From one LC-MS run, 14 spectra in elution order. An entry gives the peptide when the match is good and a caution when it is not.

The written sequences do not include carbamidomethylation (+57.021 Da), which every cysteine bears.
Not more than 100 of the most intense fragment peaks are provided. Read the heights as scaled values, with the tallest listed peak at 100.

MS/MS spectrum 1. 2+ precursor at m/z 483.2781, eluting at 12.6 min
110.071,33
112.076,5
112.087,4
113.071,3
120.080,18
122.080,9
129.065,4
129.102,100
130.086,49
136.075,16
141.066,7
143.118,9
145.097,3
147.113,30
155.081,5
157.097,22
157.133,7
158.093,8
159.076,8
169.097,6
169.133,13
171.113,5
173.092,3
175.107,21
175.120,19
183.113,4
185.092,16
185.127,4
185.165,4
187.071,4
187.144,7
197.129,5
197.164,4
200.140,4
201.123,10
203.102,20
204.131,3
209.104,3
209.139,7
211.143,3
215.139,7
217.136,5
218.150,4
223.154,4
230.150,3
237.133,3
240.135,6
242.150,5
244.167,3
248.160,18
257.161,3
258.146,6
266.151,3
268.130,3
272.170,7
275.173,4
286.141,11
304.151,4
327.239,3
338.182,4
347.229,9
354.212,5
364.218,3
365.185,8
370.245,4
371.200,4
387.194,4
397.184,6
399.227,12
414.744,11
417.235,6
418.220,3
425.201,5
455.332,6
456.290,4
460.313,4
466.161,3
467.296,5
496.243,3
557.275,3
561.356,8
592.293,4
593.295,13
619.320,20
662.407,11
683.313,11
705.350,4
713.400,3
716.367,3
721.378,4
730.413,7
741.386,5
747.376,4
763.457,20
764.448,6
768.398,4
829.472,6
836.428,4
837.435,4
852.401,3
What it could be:
#1 TTTTTLVTK [95%]
Mass error: -2.5 ppm | Explained intensity: 40%
Fragment matches: y1-H2O 129.102; y1-NH3 130.086; y1 147.113; a2 175.107; b2-H2O 185.092; b2 203.102; y2-H2O 230.150; y2 248.160; b3-H2O 286.141; b3 304.151; y3 347.229; internal-TTTL 417.235; y4 460.313; y5 561.356; b6 619.320; y6 662.407; y7 763.457

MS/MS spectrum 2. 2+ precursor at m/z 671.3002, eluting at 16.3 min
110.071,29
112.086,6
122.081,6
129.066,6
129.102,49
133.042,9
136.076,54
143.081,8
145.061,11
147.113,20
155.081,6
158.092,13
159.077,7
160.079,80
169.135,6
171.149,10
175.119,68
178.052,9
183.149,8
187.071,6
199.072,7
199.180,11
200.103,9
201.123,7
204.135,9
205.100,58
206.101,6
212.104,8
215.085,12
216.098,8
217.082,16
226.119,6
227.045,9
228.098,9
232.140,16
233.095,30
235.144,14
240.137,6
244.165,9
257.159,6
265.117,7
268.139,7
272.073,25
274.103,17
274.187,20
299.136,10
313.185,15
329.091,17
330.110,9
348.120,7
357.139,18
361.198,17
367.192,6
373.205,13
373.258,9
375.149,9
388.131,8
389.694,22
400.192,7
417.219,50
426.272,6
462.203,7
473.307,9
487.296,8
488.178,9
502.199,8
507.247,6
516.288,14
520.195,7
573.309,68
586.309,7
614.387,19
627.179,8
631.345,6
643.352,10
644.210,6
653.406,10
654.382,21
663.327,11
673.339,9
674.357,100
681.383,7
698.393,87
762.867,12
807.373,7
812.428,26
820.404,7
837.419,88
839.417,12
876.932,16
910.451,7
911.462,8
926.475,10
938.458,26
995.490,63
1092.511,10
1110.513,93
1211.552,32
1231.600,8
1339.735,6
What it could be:
#1 CQ(-17.03)GSNNPNNVVR [70%]
Fragment matches: R-NH3 immonium 112.086; a1 133.042; y1-NH3 158.092; y1 175.119; y2-NH3 257.159; b2 272.073; y2 274.187; internal-NVV 313.185; b3 329.091; y3 373.258; y4 487.296; b6-NH3 627.179; b6 644.210; y6 698.393; y7 812.428; y8 926.475; y9-H2O 995.490

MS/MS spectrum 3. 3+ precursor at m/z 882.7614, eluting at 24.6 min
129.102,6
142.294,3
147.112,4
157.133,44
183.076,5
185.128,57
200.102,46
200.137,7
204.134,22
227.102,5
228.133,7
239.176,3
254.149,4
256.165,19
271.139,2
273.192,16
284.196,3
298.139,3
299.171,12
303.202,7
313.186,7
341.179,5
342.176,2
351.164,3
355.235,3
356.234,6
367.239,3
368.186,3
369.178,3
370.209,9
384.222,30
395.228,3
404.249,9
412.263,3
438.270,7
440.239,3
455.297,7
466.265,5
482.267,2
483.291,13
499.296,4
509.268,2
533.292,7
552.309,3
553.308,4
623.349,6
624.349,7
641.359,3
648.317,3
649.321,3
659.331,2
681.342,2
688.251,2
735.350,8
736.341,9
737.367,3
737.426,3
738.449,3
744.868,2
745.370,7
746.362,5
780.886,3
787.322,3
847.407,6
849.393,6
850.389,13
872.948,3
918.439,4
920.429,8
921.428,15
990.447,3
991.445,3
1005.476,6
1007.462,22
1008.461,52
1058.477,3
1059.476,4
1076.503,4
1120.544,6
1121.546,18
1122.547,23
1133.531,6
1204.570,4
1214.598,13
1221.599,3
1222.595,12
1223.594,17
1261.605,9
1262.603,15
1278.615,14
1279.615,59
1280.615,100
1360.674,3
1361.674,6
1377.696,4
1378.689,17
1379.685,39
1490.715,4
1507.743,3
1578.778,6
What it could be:
#1 VIRIETDNTGDPEAGASATSCPQVR at M+2 [90%]
Explained intensity: 6%
Fragment matches: y4-NH3 482.267; y4 499.296; y5 659.331; y6 746.362; y7 847.407; y8 918.439; y9 1005.476; y10-NH3 1059.476; y10 1076.503; y11 1133.531; y12 1204.570; b11 1214.598

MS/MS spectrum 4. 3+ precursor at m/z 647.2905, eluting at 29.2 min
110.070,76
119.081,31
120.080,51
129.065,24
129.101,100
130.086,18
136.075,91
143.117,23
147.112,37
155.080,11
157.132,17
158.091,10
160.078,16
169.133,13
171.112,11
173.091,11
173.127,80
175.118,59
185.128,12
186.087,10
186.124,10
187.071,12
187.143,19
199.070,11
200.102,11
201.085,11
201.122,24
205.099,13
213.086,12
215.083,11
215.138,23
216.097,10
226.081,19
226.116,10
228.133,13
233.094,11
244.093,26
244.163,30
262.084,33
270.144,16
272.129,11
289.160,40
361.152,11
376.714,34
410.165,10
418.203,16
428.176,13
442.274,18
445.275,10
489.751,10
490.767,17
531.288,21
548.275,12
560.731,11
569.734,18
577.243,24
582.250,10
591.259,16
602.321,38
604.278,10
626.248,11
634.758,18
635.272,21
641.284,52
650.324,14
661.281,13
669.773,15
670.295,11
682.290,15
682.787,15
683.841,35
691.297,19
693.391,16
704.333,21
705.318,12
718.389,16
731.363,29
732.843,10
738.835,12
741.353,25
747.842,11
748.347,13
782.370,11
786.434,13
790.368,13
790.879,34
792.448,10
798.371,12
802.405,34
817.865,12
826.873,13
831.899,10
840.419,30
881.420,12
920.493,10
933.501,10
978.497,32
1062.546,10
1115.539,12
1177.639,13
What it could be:
#1 ENTTIIDGAGQAEAIENR with a calcium ion in place of two protons (+37.947 Da) (unlocalised) [90%]
Fragment matches: y1-NH3 158.091; y1 175.118; internal-GAG 186.087; a2 216.097; b2-H2O 226.081; b2 244.093; y2 289.160; y3 418.203; b4-H2O 428.176; y4 531.288; y5 602.321; y17^3 604.278; y12-NH3^2 626.248; y12^2 634.758; p-H2O^3 641.284; y13-H2O^2 682.290; y13-NH3^2 682.787; y13^2 691.297; y6 731.363; y14-H2O^2 738.835; y14^2 747.842; y14^2 M+1 748.347; y15^2 798.371; y7 802.405; y11 1115.539

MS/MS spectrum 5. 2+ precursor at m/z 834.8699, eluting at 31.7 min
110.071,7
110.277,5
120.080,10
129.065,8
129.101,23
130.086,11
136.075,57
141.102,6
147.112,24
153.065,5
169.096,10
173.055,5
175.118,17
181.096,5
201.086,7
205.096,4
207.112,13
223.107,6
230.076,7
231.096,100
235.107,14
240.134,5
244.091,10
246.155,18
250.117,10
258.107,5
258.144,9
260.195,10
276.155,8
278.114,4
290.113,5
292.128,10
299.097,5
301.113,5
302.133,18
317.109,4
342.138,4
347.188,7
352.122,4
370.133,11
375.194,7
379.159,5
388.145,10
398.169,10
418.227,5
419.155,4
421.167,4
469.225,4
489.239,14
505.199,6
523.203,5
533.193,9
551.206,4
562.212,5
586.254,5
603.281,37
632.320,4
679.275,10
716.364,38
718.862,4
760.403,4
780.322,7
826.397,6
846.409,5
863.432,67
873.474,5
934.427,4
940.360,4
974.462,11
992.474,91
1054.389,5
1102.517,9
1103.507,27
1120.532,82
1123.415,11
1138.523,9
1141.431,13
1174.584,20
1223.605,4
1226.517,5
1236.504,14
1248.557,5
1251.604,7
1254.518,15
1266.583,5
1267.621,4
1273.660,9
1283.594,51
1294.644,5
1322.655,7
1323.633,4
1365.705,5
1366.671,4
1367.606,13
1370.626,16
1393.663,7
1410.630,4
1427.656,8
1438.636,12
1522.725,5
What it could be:
#1 SGSFYHTCGGSLIAPD [98%]
Mass error: +0.2 ppm | Explained intensity: 27%
Fragment matches: H immonium 110.071; F immonium 120.080; Y immonium 136.075; y2 231.096; internal-GSL-H2O 240.134; internal-GSL 258.144; internal-GSF 292.128; y3 302.133; b4 379.159; internal-SFY 398.169; b11-H2O^2 562.212; b6 679.275; b7 780.322; b8 940.360; b10 1054.389; b11-H2O 1123.415; b11 1141.431; a12 1226.517; b12-H2O 1236.504; b12 1254.518; b13 1367.606; b14 1438.636

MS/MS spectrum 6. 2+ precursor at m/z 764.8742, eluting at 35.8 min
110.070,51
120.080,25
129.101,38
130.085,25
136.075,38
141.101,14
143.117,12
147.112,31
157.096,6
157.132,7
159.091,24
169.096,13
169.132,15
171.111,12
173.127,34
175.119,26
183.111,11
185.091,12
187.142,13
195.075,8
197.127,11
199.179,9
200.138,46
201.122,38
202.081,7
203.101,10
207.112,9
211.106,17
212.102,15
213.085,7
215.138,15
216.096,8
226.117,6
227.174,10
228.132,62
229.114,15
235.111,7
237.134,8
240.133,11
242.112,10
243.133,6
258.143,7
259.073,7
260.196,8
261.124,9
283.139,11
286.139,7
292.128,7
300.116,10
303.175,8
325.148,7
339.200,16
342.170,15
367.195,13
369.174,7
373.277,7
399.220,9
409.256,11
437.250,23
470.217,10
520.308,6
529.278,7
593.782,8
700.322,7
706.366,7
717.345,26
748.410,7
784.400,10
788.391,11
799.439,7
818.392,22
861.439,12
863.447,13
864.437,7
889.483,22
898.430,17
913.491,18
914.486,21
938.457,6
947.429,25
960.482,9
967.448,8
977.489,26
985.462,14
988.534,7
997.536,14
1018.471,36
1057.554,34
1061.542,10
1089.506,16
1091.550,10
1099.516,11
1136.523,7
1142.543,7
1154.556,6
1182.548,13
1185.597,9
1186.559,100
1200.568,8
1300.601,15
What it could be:
#1 NLNPAAETPQWMR at M+1 [99%]
Explained intensity: 31%
Fragment matches: W immonium 159.091; y1 175.119; a2 200.138; b2-NH3 211.106; b2 228.132; internal-PAA 240.133; internal-NPA 283.139; b3-NH3 325.148; b3 342.170; internal-PAAE 369.174; y10^2 593.782; y5-NH3 700.322; y5 717.345; y6 818.392; y7 947.429; y8 1018.471; y9 1089.506; y10 1186.559; y11 1300.601

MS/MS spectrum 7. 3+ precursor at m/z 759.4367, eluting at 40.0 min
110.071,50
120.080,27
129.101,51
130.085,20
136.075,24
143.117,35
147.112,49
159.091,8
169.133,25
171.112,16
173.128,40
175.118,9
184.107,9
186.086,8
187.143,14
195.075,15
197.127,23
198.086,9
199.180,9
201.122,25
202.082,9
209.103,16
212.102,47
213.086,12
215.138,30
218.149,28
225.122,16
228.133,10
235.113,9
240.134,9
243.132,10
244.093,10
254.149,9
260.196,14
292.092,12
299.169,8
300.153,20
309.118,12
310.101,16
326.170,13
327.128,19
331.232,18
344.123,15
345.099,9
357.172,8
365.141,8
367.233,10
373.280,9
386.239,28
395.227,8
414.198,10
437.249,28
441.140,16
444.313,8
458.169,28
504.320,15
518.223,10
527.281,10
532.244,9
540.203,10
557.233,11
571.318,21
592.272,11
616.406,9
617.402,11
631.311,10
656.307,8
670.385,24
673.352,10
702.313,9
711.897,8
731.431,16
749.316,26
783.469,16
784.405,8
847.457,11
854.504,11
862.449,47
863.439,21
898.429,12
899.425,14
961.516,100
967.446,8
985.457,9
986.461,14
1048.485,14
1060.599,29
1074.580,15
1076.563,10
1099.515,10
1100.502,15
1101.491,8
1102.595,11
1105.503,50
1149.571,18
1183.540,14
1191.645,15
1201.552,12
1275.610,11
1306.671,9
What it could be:
#1 AVQDIILKN(+0.98)GALNAAIVGQPAAK [70%]
#2 AVQDIILKNGALN(+0.98)AAIVGQPAAK [20%]
Fragment matches, assuming the first: y1-H2O 129.101; y1-NH3 130.085; a2 143.117; y1 147.112; b2 171.112; y2-NH3 201.122; y2 218.149; b3 299.169; y4 386.239; b4 414.198; b5 527.281; y6 571.318; y7 670.385; b14^2 711.897; y8 783.469; y9 854.504

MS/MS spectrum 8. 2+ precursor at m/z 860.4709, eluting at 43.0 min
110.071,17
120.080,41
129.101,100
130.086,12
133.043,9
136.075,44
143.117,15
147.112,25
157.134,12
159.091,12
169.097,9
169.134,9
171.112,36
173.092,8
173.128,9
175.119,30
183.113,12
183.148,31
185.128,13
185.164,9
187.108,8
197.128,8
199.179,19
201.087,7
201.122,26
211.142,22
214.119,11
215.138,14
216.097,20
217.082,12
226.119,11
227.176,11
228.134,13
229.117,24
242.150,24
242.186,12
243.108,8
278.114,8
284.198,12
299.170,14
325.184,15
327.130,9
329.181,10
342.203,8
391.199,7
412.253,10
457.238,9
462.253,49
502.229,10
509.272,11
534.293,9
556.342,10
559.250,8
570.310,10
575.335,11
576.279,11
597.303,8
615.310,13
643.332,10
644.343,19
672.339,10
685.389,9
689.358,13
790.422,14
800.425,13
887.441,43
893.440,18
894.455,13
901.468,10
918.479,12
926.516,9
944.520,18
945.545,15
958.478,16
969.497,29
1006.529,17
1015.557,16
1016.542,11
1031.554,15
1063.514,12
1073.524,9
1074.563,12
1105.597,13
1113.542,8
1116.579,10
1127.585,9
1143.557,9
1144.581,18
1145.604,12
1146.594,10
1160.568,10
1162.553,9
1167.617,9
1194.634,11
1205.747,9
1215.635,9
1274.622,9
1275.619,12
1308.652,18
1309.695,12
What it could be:
#1 IGLQNYLQSQIKVSD(+14.02) [85%]
Mass error: +4.0 ppm | Explained intensity: 24%
Fragment matches: Y immonium 136.075; a2 143.117; b2 171.112; y2-H2O 217.082; b3 284.198; internal-GLQ 299.170; internal-LQS 329.181; b4 412.253; internal-LQSQ 457.238; y4 462.253; b5-NH3 509.272; y5 575.335; b6-NH3 672.339; y6-H2O 685.389; b6 689.358; y7 790.422; y8-NH3 901.468; y8 918.479; y9 1031.554; b10-H2O 1127.585; b10 1145.604; y10 1194.634; y11 1308.652

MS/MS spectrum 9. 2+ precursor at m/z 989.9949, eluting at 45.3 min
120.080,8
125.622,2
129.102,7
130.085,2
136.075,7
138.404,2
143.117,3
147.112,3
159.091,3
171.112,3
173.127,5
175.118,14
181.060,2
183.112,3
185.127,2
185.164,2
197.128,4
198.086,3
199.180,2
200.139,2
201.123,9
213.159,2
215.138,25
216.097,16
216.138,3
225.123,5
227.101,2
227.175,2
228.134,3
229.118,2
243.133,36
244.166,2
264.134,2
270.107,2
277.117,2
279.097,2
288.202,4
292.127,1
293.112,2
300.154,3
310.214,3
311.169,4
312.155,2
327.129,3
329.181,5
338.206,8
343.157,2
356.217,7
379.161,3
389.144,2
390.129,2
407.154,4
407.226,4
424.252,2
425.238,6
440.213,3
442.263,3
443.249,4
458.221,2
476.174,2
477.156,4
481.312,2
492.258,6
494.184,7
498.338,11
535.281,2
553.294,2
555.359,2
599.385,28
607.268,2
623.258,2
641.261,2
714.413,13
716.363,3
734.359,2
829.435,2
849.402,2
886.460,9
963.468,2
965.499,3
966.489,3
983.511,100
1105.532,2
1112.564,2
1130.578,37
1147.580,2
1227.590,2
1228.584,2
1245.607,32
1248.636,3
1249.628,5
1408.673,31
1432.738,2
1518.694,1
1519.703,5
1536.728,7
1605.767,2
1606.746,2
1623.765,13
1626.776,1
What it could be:
#1 ELLSQYDFPGDDTPIVR(+14.02) [30%]
Fragment matches: F immonium 120.080; Y immonium 136.075; internal-LS-CO 173.127; internal-LS-H2O 183.112; internal-IV-CO 185.164; internal-SQ-H2O 198.086; internal-LL-CO 199.180; internal-LS 201.123; internal-IV 213.159; a2 215.138; internal-SQ 216.097; b2-H2O 225.123; internal-LL 227.175; b2 243.133; internal-QY-CO 264.134; internal-PGD 270.107; internal-YD 279.097; y2 288.202; internal-QY 292.127; internal-PIV 310.214; internal-LSQ-H2O 311.169; internal-LSQ 329.181; b3-H2O 338.206; b3 356.217; internal-SQY 379.161; internal-QYD 407.154; b4-H2O 425.238; internal-LLSQ 442.263; b4 443.249; y4-NH3 481.312; y9^2 492.258; internal-SQYD 494.184; y4 498.338; b5-H2O 553.294; y5 599.385; y6 714.413; b6-H2O 716.363; y7 829.435; b7 849.402; y8 886.460; y9-H2O 965.499; y9-NH3 966.489; y9 983.511; y10-H2O 1112.564; y10 1130.578; y11-H2O 1227.590; y11-NH3 1228.584; y11 1245.607; y12 1408.673; y13-NH3 1519.703; y13 1536.728; y14-NH3 1606.746; y14 1623.765

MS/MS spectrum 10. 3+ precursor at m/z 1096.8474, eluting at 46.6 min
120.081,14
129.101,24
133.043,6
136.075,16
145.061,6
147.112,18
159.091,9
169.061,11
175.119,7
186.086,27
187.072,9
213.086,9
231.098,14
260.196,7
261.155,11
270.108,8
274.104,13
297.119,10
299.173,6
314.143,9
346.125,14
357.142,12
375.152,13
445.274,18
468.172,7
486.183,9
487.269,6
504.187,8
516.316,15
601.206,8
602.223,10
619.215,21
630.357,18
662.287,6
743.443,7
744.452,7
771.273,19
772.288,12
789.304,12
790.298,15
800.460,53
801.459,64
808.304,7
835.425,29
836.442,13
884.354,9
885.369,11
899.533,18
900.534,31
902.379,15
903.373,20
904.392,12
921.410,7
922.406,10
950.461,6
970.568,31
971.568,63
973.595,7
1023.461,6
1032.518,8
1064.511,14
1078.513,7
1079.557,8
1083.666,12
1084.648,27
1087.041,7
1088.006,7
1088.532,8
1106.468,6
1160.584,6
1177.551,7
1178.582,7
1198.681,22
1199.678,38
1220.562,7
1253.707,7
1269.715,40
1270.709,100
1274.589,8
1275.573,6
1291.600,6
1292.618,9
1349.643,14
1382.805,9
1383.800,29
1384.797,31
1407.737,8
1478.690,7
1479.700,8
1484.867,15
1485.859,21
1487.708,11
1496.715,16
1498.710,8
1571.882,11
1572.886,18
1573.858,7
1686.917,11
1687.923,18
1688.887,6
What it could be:
#1 GQQPACVEACKYDALVFGDLNDPNSYINK at M+2 [90%]
Explained intensity: 17%
Fragment matches: F immonium 120.081; y1-H2O 129.101; C(cam) immonium 133.043; Y immonium 136.075; y1 147.112; b2-NH3 169.061; b2 186.086; y2 261.155; b3-NH3 297.119; b3 314.143; y7 835.425; y8 950.461; y9 1064.511; y11-H2O 1274.589; y11-NH3 1275.573; y11 1292.618; y12 1349.643; y13-H2O 1478.690; y13-NH3 1479.700; y13 1496.715

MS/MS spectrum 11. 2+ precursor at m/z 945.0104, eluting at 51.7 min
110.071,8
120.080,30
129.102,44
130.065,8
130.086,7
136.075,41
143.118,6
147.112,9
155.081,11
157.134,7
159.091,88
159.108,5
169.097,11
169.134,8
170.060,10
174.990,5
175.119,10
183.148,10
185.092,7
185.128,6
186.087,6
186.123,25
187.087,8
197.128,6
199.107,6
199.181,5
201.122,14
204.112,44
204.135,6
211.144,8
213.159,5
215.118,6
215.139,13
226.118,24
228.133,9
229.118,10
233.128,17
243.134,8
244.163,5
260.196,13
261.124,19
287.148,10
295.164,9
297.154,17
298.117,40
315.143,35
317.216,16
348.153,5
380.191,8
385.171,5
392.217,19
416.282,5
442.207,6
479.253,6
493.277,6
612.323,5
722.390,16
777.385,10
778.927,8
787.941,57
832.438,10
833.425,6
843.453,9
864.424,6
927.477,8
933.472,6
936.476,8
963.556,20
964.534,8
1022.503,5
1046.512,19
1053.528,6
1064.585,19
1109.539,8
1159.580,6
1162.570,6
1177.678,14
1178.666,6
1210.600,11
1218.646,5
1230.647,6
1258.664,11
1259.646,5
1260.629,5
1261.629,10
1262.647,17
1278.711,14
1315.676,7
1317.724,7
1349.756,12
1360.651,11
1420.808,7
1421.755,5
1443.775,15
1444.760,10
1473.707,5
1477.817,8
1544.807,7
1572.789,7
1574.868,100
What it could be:
#1 WQPGAATLTPSLDLVGKI, carrying a sodium ion in place of a proton (+21.982 Da) at an undetermined site [90%]
Fragment matches: W immonium 159.091; internal-PGA 226.118; y2 260.196; a2 287.148; internal-PGAA 297.154; b2-NH3 298.117; b2 315.143; y3 317.216; y4 416.282; y16-H2O^2 778.927; y16^2 787.941; y17-NH3^2 843.453; p-NH3^2 936.476; y9 963.556; y10 1064.585; y11 1177.678; y12 1278.711; y13 1349.756; b13 1360.651; y14 1420.808; b14 1473.707; y15 1477.817; a15 1544.807; b15 1572.789; y16 1574.868

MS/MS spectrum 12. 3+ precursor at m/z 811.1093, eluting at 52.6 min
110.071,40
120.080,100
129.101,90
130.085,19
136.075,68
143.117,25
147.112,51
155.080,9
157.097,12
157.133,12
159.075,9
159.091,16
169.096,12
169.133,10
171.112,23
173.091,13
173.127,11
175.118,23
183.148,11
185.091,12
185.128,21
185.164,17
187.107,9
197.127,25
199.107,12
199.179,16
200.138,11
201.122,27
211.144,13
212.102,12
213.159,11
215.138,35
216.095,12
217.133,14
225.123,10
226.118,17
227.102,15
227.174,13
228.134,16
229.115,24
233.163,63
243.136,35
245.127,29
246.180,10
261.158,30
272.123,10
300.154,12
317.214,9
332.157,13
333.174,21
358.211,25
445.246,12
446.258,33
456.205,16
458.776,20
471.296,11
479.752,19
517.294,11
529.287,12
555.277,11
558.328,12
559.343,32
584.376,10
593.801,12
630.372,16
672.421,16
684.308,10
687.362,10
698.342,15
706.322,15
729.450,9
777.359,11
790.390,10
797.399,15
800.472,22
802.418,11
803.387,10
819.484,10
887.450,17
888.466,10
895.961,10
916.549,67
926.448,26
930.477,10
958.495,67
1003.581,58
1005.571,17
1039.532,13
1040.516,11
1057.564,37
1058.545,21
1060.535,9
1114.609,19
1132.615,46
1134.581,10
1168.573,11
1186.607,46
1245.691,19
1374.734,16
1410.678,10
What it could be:
#1 FINKPETGAVELESPFILLADK [99%]
Mass error: +0.6 ppm | Explained intensity: 65%
Fragment matches: F immonium 120.080; y1-H2O 129.101; y1-NH3 130.085; internal-AV-CO 143.117; y1 147.112; internal-SP-CO 157.097; internal-LA-CO 157.133; internal-TG 159.075; internal-AV 171.112; internal-SP 185.091; internal-LA 185.128; internal-PE-CO 199.107; internal-IL-CO 199.179; internal-IN-CO 200.138; internal-VE-CO 201.122; internal-PF-CO 217.133; internal-PE 227.102; internal-IL 227.174; internal-IN 228.134; internal-VE 229.115; a2 233.163; internal-PF 245.127; b2 261.158; internal-AVE 300.154; internal-SPF 332.157; y3 333.174; internal-PFI 358.211; y4 446.258; internal-PETGA 456.205; y8^2 458.776; internal-PFIL 471.296; b9^2 479.752; b10^2 529.287; internal-PETGAV 555.277; y5 559.343; internal-PFILL 584.376; b11^2 593.801; y6 672.421; y7 819.484; b8 887.450; y8 916.549; b9 958.495; y9 1003.581; b10-H2O 1039.532; b10-NH3 1040.516; b10 1057.564; y10-H2O 1114.609; y10 1132.615; b21-NH3^2 1134.581; b11-H2O 1168.573; b11 1186.607; y11 1245.691; y12 1374.734

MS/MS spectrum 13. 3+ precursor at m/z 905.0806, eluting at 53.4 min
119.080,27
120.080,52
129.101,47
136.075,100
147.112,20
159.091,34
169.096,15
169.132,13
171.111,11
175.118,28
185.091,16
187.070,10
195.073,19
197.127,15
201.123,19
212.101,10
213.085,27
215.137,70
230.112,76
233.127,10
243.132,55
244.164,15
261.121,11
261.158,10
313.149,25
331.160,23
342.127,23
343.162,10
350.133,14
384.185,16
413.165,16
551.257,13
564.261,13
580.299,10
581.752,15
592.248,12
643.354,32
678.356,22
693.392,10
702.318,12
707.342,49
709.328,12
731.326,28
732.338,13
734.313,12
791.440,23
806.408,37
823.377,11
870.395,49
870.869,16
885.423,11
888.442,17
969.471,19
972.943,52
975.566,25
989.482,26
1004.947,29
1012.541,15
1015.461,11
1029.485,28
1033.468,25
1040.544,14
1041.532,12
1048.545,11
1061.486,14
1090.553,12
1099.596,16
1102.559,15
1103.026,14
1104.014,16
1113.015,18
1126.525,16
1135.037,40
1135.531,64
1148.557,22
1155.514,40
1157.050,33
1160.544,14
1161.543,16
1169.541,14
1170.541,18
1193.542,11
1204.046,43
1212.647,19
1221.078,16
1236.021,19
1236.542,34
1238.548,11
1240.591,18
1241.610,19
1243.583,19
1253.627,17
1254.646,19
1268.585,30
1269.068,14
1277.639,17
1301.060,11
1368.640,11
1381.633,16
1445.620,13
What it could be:
#1 IESDFLGELEIPDEAYYGVQTM(+15.99)R plus a sodium ion in place of a proton (+21.982 Da), site not determined [90%]
Fragment matches: F immonium 120.080; Y immonium 136.075; y1 175.118; y3^2 212.101; a2 215.137; b2 243.132; internal-PDE 342.127; internal-SDF 350.133; internal-PDEA 413.165; y4 551.257; a5 564.261; b5 592.248; y6 707.342; y7-CH4SO 806.408; y7 870.395; y8-CH4SO 969.471; y17-CH4SO^2 972.943; y17^2 1004.947; y8-H2O 1015.461; y18-CH4SO^2 1029.485; y8 1033.468; y18^2 1061.486; y19-CH4SO^2 1103.026; y19-NH3^2 1126.525; y19^2 1135.037; y19^2 M+1 1135.531; b10 1155.514; a11 1240.591; b11 1268.585; y12-CH4SO 1381.633; y12 1445.620

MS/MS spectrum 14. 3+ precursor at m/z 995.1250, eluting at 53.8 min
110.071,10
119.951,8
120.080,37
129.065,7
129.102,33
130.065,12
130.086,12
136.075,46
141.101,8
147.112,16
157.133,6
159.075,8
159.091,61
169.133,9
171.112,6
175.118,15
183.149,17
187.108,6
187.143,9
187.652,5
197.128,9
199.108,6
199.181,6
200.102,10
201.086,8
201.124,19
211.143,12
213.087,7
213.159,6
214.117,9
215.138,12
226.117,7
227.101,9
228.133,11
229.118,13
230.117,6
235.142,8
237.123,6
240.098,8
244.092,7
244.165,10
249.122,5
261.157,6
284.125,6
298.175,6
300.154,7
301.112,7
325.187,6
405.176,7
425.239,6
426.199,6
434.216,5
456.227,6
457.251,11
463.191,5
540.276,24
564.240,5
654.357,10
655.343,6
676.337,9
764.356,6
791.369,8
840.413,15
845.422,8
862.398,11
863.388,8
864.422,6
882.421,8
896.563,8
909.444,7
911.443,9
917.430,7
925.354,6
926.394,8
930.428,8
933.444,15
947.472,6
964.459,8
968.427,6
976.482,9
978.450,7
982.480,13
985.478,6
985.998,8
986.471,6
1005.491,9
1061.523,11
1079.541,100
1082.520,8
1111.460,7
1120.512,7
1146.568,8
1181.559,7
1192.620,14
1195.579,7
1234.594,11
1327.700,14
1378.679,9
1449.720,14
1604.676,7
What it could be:
#1 AGGDQYSYTWFEQAWIPAGAEHLDAAK at M+1 [70%]
#2 AGGDQYSYTWFEQ(+0.98)AWIPAGAEHLDAAK [10%]
#3 AGGDQ(+0.98)YSYTWFEQAWIPAGAEHLDAAK [5%]
The extra dalton could be deamidation or an isotope peak.
Fragment matches, assuming the first: H immonium 110.071; F immonium 120.080; b2 129.065; y1-H2O 129.102; y1-NH3 130.086; Y immonium 136.075; y1 147.112; W immonium 159.091; internal-IP-CO 183.149; internal-QA 200.102; internal-AE 201.086; y2-NH3 201.124; internal-IP 211.143; internal-PAG 226.117; internal-LD 229.118; internal-DQ 244.092; internal-LDA 300.154; b4 301.112; internal-FEQ 405.176; internal-PAGAE 426.199; y9^2 456.227; internal-WFE 463.191; y11^2 540.276; internal-TWFE 564.240; y6 654.357; y16-NH3^2 845.422; y9 911.443; b9-H2O 925.354; y10 982.480; y11-H2O 1061.523; y11 1079.541; b10-H2O 1111.460; y12 1192.620; y13 1378.679; y14 1449.720; b14 1604.676

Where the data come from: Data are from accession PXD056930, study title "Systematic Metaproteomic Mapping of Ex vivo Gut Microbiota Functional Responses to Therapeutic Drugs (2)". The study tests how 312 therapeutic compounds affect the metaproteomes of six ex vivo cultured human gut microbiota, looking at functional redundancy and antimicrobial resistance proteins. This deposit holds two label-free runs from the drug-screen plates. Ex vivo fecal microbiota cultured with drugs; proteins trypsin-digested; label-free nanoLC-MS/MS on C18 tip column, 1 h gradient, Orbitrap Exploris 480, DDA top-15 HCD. The peptides result from digestion with trypsin. The instrument was Orbitrap Exploris 480, and the fragmentation method was HCD.